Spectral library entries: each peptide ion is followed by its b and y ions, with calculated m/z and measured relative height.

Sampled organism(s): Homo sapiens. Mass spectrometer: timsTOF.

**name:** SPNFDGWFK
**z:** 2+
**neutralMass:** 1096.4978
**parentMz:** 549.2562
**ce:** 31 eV
mass,rel. int. (%),assignment
294.1812,87,y2
446.2034,49,b4
480.2605,19,y3
537.2820,60,y4
618.2518,100,b6
652.3090,84,y5
799.3774,18,y6
804.3311,40,b7
913.4203,73,y7
951.3995,25,b8
1010.4730,44,y8

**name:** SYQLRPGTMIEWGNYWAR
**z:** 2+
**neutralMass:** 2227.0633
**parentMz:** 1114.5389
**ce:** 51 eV
mass,rel. int. (%),assignment
379.1612,62,b3
492.2453,80,b4
648.3464,31,b5
903.4683,60,b8
952.4424,43,y7
1081.4850,100,y8
1276.6354,72,b11

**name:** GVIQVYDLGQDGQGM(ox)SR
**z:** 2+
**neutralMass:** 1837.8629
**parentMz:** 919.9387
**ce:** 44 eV
mass,rel. int. (%),assignment
270.1812,40,b3
398.2398,52,b4
409.1864,41,y3
466.2079,81,y4
497.3082,6,b5
594.2664,17,y5
651.2879,10,y6
660.3715,100,b6
775.3985,34,b7
888.4825,38,b8
894.3734,51,y8
945.5040,39,b9
951.3949,21,y9
1179.5059,34,y11
1342.5692,5,y12

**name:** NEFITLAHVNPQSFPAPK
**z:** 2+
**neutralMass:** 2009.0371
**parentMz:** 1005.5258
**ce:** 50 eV
mass,rel. int. (%),assignment
391.1612,34,b3
412.2554,88,y4
504.2453,57,b4
559.3239,70,y5
605.2930,33,b5
646.3559,30,y6
718.3770,35,b6
789.4141,100,b7
871.4672,41,y8
926.4730,61,b8
985.5101,47,y9
1025.5415,55,b9
1084.5786,22,y10
1139.5844,8,b10
1221.6375,39,y11
1506.8064,8,y14
1619.8904,28,y15

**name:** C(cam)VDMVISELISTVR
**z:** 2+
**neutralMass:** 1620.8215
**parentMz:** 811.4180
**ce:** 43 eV
mass,rel. int. (%),assignment
260.1064,30,b2
375.1333,78,b3
375.2350,70,y3
462.2671,100,y4
506.1738,18,b4
575.3511,60,y5
605.2422,22,b5
817.4778,74,y7
904.5098,72,y8
1017.5939,35,y9
1047.4850,26,b9
1116.6624,52,y10
1247.7028,8,y11

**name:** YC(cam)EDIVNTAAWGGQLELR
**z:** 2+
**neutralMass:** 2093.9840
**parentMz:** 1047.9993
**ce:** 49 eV
mass,rel. int. (%),assignment
288.2030,86,y2
324.1013,27,b2
417.2456,49,y3
453.1439,52,b3
568.1708,57,b4
681.2549,37,b5
715.4097,67,y6
772.4312,83,y7
780.3232,100,b6
894.3662,42,b7
958.5105,39,y8
995.4139,31,b8
1029.5476,92,y9
1100.5847,35,y10
1201.6324,24,y11
1315.6753,58,y12
1323.5674,10,b11
1414.7438,47,y13

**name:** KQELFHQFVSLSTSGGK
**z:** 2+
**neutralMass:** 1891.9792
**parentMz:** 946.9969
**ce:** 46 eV
mass,rel. int. (%),assignment
386.2034,81,b3
449.2354,69,y5
499.2875,58,b4
536.2675,48,y6
646.3559,86,b5
649.3515,100,y7
736.3835,52,y8
783.4148,52,b6
911.4734,48,b7
982.5204,91,y10
1247.6378,46,y12

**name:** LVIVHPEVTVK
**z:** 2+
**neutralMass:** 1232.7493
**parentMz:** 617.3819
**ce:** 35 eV
mass,rel. int. (%),assignment
246.1812,22,y2
326.2438,30,b3
347.2289,18,y3
425.3122,17,b4
446.2973,10,y4
562.3712,21,b5
575.3399,5,y5
672.3926,100,y6
788.4665,14,b7
809.4516,35,y7
887.5349,29,b8
908.5200,14,y8
988.5826,4,b9
1021.6041,20,y9
1087.6510,19,b10